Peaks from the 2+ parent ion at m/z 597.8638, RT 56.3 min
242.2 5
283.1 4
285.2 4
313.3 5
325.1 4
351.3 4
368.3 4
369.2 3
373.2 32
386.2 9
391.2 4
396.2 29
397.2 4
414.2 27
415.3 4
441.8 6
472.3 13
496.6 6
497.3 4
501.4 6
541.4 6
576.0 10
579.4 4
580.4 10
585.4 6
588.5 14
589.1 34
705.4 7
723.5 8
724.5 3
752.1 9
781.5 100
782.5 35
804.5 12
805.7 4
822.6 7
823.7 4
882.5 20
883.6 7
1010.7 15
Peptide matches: {"LAGATPVIVPTR": "99%"}
PTMs: none | Calculated monoisotopic mass: 1193.7132 Da | Precursor mass error: -0.1 ppm | Share of listed intensity explained: 82% | Taxon: Myxococcus xanthus | Precursor neutral mass: 1193.713 Da
Ion assignments:
242.2 b3
285.2 a4
313.3 b4
373.2 y3
386.2 a5
391.2 y7 2+
396.2 b5-H2O
414.2 b5
415.3 b5 isotope
441.8 y8 2+
472.3 y4
541.4 y11 2+
585.4 y5
589.1 precursor-H2O 2+
705.4 b8-H2O
723.5 b8
724.5 b8 isotope
781.5 y7
782.5 y7 isotope
804.5 b9-H2O
805.7 b9-H2O isotope
822.6 b9
823.7 b9 isotope
882.5 y8
883.6 y8 isotope
1010.7 y10

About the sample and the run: The sample material stems from Myxococcus xanthus DK 1622. Sample details: strain: DK1622; material: colony cells from interaction zone; medium: CTT agar (1.5%); pairing: wild type with wild type (non-boundary); genotype: wild type. Proteins were digested with trypsin. MS2 spectra: CID, acquired on LTQ Orbitrap Velos. Fragment m/z values are accurate only to about 0.5.